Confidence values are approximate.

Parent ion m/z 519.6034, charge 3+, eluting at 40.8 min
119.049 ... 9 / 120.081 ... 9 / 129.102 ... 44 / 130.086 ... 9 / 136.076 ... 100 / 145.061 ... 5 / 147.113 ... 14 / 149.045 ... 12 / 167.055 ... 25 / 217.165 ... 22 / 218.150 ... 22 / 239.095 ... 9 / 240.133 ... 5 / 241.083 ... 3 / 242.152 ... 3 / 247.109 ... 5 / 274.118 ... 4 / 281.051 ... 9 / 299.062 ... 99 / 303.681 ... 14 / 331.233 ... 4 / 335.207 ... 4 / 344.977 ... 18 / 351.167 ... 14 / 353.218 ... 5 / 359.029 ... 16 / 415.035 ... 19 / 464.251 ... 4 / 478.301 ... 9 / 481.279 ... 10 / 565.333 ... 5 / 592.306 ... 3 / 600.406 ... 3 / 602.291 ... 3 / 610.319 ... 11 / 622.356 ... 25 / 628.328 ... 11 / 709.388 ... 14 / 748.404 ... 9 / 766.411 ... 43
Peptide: EKLQEYGSGSFIAK (prob. 99%)
Modified residues: none
Theoretical neutral mass: 1555.7882 Da
Explained intensity: 55%
Protein: DNA-directed RNA polymerase subunit beta' (rpoC, Q8DS47)
Location: 157-170
Species: Streptococcus mutans
Neutral mass: 1555.788 Da
Stretches of unproven order: E1-E5
Fragment matches:
| m/z | ion |
|---|---|
| 136.076 | Y immonium |
| 129.102 | y1-H2O |
| 766.411 | y8 |
| 622.356 | y6 |
| 218.150 | y2 |
| 147.113 | y1 |
| 709.388 | y7 |
| 610.319 | b5-H2O |
| 628.328 | b5 |
| 481.279 | b4-H2O |
| 120.081 | F immonium |
| 130.086 | y1-NH3 |
| 748.404 | y8-H2O |
| 478.301 | y4 |
| 240.133 | b2-H2O |
| 353.218 | b3-H2O |
| 145.061 | int(GS) |
| 565.333 | y5 |
| 331.233 | y3 |
| 242.152 | int(LQ) |

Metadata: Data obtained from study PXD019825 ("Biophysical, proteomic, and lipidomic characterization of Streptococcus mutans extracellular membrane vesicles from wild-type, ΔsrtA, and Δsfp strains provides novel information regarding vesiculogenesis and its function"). The sample analysed here came from Streptococcus mutans serotype C. The sample: material: cytoplasmic membrane; medium: Terleckyj defined medium; genotype: wild type. Proteins were cut into peptides with trypsin. Acquisition instrument: Q Exactive HF.